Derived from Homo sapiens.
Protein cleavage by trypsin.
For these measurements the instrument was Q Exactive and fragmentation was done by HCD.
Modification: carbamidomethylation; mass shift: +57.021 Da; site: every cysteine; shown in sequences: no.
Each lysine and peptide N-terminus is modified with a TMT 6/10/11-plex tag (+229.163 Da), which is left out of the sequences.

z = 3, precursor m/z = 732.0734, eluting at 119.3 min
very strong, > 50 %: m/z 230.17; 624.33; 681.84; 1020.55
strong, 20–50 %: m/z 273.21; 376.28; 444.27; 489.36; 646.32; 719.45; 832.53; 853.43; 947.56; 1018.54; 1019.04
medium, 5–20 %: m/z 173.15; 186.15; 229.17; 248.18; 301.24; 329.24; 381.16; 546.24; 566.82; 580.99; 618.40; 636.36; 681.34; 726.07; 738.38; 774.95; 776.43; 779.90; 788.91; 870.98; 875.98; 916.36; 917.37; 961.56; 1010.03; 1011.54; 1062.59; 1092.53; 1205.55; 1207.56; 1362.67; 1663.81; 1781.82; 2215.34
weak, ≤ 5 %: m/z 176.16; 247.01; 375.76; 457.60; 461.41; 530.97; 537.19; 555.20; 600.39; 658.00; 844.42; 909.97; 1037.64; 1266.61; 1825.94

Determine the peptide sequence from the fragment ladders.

The 3+ precursor at m/z 732.0734 corresponds to a neutral mass of 2193.198 Da.

y series, read from the C-terminus, beginning at water plus a proton (19.018):
y1 376.28: +357.26 = K(+229.16)
y2 489.36: +113.08 = L/I
y3 618.40: +129.04 = E
y4 719.45: +101.05 = T
y5 832.53: +113.08 = L/I
y6 947.56: +115.03 = D
y7 1062.59: +115.03 = D
What remains between the final y ion and the whole peptide (MH+)? 1131.62 = residues not identified by this step

b-ion series, N-terminus onward, starting at 1.007 (a proton):
b1 329.24: +328.23 = V with the terminal +229.16
b2 444.27: +115.03 = D
b4 646.32: +202.05 = possibly D + S (order not shown)
b 1362.67: +716.35 = residues not identified by this step

From b 646.32, y 1062.59 and the neutral mass: 486.30 = possibly E + K(+229.16) (order not shown)

These singly charged ions give only part of the sequence: VD[202.05 Da][486.30 Da]DDLTELK. Any L could be I.

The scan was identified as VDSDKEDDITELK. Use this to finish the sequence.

202.05: SD, 202.059 by calculation
486.30: K[+229.1629]E, 486.300 by calculation
The peptide's calculated mass is 2193.198 Da.

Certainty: 0.99
Peak assignments:
230.17	tag ion
301.24	a1
329.24	b1
376.28	y1
444.27	b2
489.36	y2
566.82	b6^2
600.39	y3-H2O
618.40	y3
624.33	b7^2
646.32	b4
681.84	b8^2
719.45	y4
726.07	precursor-H2O^3
738.38	b9^2
774.95	y9^2
779.90	b10-H2O^2
788.91	b10^2
832.53	y5
853.43	b11^2
875.98	y11^2
909.97	b12^2
947.56	y6
1062.59	y7
1362.67	b8